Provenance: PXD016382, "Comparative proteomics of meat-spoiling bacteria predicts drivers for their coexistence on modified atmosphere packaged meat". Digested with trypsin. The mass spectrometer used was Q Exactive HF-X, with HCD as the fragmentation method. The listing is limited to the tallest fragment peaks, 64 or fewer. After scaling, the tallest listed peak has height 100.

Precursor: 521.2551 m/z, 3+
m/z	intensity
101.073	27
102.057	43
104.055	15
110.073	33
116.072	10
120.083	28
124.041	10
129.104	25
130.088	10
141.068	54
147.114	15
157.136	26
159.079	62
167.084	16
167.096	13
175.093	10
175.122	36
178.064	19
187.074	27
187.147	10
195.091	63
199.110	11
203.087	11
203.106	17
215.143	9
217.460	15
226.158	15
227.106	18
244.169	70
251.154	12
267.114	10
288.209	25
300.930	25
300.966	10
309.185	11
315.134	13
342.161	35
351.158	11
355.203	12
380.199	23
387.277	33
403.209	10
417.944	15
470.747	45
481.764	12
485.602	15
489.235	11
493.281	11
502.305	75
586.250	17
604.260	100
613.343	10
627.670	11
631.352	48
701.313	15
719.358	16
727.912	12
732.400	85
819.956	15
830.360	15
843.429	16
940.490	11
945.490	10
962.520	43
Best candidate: GHFFDPETEDVIR - almost certain, 99%
Formula: C70H100N18O23; Monoisotopic mass: 1560.7209 Da; Mass error: +14.5 ppm; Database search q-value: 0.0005; Neutral mass: 1560.743 Da; Order not shown by the fragments: G1-H2
Annotated peaks: 604.260: b5, 732.400: y6, 502.305: y4, 195.091: b2, 631.352: y5, 470.747: y8-18^2, 102.057: imm E, 175.122: y1, 342.161: b3, 387.277: y3, 110.073: imm H, 120.083: imm F, 288.209: y2, 227.106: internal PE, 586.250: b5-18, 843.429: y7-18, 830.360: b7, 701.313: b6, 167.096: a2, 351.158: b6^2, 199.110: internal PE-28, 940.490: y8-18, 489.235: b4, 613.343: y5-18